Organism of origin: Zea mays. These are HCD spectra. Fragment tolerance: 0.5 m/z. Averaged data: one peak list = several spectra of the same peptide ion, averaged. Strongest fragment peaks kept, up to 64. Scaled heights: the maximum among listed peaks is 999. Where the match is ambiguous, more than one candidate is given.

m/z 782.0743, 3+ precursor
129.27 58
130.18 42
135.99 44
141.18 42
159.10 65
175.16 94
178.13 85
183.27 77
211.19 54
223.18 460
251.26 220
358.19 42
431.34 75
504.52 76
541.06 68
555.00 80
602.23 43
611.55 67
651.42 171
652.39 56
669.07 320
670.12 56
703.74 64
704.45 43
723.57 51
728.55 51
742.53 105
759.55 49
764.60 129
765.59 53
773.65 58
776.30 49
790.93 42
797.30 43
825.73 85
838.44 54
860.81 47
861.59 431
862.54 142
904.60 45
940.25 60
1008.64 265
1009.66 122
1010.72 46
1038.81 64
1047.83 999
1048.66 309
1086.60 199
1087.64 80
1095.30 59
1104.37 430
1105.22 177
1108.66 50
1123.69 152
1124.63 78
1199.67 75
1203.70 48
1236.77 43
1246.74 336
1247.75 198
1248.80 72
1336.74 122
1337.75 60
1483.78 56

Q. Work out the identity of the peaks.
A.
m/z 175.16: y(1) +R
m/z 651.42: y(5)
m/z 764.60: y(6) +L
m/z 861.59: y(7) +P
m/z 431.34: y(7)++
m/z 1008.64: y(8) +F
m/z 1123.69: y(9) +D
m/z 1236.77: y(10) +L
m/z 1047.83: y(17)++
m/z 1104.37: y(18)++ +I
m/z 251.26: b(2) +HI
m/z 1108.66: b(9)
m/z 555.00: b(9)++
m/z 611.55: b(10)++ +L
m/z 1336.74: b(11) +D
m/z 669.07: b(11)++
m/z 1483.78: b(12) +F
m/z 742.53: b(12)++
m/z 790.93: b(13)++ +P
m/z 1095.30: y(18)-H2O++
m/z 904.60: b(8)-H2O
m/z 1203.70: b(10)-H2O
m/z 223.18: a(2)
m/z 159.10: immonium W
m/z 652.39: y(5) isotope
m/z 765.59: y(6) isotope
m/z 862.54: y(7) isotope
m/z 1009.66: y(8) isotope
m/z 1124.63: y(9) isotope
m/z 1337.75: b(11) isotope

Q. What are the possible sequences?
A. HISTRPETWLDFPLFISER (near certain, 99%)

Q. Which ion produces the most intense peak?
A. The signal at m/z 1047.83 is annotated y(17)++: the last 17 residues (STRPETWLDFPLFISER), charge 2+.

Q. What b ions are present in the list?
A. b2, b9, b10, b11, b12 and b13.

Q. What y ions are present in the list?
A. y1, y5, y6, y7, y8, y9, y10, y17 and y18.